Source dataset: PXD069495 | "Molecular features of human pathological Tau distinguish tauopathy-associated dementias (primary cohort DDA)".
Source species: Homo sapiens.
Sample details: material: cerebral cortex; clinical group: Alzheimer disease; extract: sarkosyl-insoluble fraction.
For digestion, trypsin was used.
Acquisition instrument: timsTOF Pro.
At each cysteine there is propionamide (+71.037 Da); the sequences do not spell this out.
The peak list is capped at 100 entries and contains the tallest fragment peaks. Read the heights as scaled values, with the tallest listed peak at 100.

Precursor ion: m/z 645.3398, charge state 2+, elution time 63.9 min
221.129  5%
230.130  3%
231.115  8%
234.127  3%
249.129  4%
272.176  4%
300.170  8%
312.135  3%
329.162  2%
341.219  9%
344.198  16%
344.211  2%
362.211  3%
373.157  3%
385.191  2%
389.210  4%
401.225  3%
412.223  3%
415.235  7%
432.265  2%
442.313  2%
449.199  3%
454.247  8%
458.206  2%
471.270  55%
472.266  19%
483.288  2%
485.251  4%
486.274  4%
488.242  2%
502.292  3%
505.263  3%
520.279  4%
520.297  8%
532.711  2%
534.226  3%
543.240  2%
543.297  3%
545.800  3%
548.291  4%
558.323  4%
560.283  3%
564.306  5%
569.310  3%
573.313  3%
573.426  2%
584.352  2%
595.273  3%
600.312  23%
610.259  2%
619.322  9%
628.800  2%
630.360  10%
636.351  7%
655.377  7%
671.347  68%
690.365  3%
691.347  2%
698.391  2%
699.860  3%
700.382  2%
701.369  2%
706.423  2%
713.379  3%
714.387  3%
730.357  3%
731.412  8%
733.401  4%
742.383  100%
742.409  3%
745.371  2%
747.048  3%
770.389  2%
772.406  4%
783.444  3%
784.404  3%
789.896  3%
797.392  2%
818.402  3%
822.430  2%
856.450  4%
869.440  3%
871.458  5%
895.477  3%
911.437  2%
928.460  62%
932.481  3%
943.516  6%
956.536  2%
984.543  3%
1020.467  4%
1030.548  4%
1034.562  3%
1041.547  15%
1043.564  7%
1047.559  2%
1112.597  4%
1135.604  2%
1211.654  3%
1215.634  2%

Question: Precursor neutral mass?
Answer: Mass (neutral) 1288.665 Da, computed as (m/z − 1.00728) × 2.

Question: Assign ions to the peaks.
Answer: 471.270 [y5] | 600.312 [y6 +E] | 671.347 [y7 +A] | 742.383 [y8 +A] | 928.460 [y9 +W] | 1041.547 [y10 +L] | 362.211 [b3 +FTL] | 548.291 [b4 +W] | 619.322 [b5 +A] | 690.365 [b6 +A] | 300.170 [y3-NH3] | 454.247 [y5-NH3] | 911.437 [y9-NH3] | 231.115 [b2-H2O] | 344.198 [b3-H2O] | 221.129 [a2] | 520.297 [a4] | 329.162 [int. WAA] | 458.206 [int. WAAE]

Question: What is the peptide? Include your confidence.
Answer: FTLWAAEPGAAR
Certainty: 99%

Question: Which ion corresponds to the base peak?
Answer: Peak m/z 742.383 -> y8: the last 8 residues (AAEPGAAR), charge 1+.

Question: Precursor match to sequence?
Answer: The expected m/z is 645.3355, making the error +6.7 ppm.

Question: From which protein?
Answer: Alpha-1-syntrophin (SNTA1, Q13424), residues 431 to 442.

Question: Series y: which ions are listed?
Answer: y5, y6, y7, y8, y9 and y10.